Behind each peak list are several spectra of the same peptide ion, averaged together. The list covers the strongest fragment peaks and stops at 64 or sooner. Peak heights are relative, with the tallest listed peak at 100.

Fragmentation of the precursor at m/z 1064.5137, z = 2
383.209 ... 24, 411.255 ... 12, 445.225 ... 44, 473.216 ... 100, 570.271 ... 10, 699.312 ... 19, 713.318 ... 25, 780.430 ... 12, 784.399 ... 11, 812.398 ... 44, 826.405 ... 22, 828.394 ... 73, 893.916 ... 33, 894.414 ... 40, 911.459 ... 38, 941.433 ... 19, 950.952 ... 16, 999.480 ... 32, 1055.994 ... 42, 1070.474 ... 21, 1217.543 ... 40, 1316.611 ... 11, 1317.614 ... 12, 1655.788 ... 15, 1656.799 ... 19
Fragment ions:
m/z 383.209: y3
m/z 445.225: a4
m/z 473.216: b4
m/z 570.271: b5
m/z 699.312: b6
m/z 713.318: y6
m/z 784.399: a7
m/z 812.398: b7
m/z 826.405: y7
m/z 828.394: y14++
m/z 893.916: y15++
m/z 894.414: y15++ M+1
m/z 911.459: b8
m/z 941.433: y8
m/z 1055.994: parent-NH3++
m/z 1070.474: y9
m/z 1217.543: y10
m/z 1316.611: y11
m/z 1317.614: y11 M+1
m/z 1655.788: y14
m/z 1656.799: y14 M+1
ID: MPLMPELVFEDISQDHAR
Match confidence: 0.99
Could also be: nothing close
Elemental formula: C93H146N24O29S2
Calculated monoisotopic mass: 2127.0129 Da
Matched intensity: 90%
Bond coverage: 11 of 17

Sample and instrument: Sample source (organism): Zea mays. Fragment ions were generated by CID.